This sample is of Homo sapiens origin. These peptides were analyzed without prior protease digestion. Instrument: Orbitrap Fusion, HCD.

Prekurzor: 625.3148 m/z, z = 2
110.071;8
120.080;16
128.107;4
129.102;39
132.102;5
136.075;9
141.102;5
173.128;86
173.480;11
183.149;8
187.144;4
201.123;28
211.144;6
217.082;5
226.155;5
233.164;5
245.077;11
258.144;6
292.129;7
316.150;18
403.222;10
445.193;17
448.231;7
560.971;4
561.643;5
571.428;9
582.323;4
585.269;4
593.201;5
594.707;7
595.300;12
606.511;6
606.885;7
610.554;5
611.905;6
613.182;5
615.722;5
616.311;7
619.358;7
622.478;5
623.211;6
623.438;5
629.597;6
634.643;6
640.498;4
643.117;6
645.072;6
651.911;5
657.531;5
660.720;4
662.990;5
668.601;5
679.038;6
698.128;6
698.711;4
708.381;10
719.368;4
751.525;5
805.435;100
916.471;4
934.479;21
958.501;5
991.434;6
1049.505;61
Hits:
1) SIDEPLFRSW, 99%
PTMs: none | Elemental formula: C58H84N14O17 | Monoisotopic mass: 1248.6139 Da | Precursor mass error: +0.9 ppm | Share of listed intensity explained: 61% | Protein: E3 ubiquitin-protein ligase RNF213 (RNF213, Q63HN8) | Organism: Homo sapiens | Order taken from the database: S1-I2, S9-W10
Marked peaks:
- 292.129: y2
- 448.231: y3
- 595.300: y4
- 708.381: y5
- 805.435: y6
- 403.222: y6^2+
- 934.479: y7
- 1049.505: y8
- 201.123: b2
- 316.150: b3
- 445.193: b4
- 958.501: b8
- 916.471: y7-18
- 173.128: a2
- 616.311: p-18^2+
- 183.149: int. PL-28
- 211.144: int. PL
- 217.082: int. DE-28
- 245.077: int. DE
- 120.080: imm. F